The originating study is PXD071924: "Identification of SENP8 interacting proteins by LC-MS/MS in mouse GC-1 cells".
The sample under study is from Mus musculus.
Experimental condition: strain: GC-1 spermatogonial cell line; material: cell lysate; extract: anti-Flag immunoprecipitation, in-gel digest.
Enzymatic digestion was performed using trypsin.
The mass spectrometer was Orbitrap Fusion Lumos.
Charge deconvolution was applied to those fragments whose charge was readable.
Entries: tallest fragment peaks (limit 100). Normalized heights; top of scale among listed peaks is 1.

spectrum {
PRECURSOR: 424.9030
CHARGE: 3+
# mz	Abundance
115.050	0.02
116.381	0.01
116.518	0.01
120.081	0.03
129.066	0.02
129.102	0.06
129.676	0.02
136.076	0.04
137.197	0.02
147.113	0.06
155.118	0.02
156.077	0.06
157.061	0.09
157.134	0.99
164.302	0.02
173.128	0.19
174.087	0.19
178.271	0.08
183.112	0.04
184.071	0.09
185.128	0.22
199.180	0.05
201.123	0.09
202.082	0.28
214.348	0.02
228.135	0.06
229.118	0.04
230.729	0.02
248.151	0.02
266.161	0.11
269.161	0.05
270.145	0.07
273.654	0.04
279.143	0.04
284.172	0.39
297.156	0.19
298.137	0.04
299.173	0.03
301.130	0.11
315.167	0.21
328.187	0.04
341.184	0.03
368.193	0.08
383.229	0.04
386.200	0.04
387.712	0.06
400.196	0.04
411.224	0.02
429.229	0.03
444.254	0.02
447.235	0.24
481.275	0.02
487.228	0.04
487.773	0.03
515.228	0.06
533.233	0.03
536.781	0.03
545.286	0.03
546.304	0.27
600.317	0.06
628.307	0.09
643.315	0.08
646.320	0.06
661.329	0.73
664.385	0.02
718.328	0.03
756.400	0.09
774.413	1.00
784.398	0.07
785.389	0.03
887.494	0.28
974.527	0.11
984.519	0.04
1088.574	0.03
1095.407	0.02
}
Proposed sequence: AK(+27.99)SALEVVWNK
P(correct): 0.90
Formula: C58H93N15O17
Mass error: -0.2 ppm
Share of listed intensity explained: 35%
Stretches of unproven order: A1-K2, E6-V7, W9-N10
Ions assigned:
* 774.413 = y6
* 887.494 = y7
* 546.304 = y4
* 447.235 = y3
* 315.167 = b3
* 297.156 = b3-H2O
* 756.400 = y6-H2O
* 368.193 = b4-H2O
* 387.712 = y6²⁺
* 228.135 = b2
* 147.113 = y1
* 129.102 = y1-H2O
* 328.187 = int(EVV)
* 273.654 = y4²⁺
* 400.196 = int(VWN)
* 386.200 = b4
* 298.137 = b3-NH3
* 444.254 = y7²⁺
* 481.275 = b5-H2O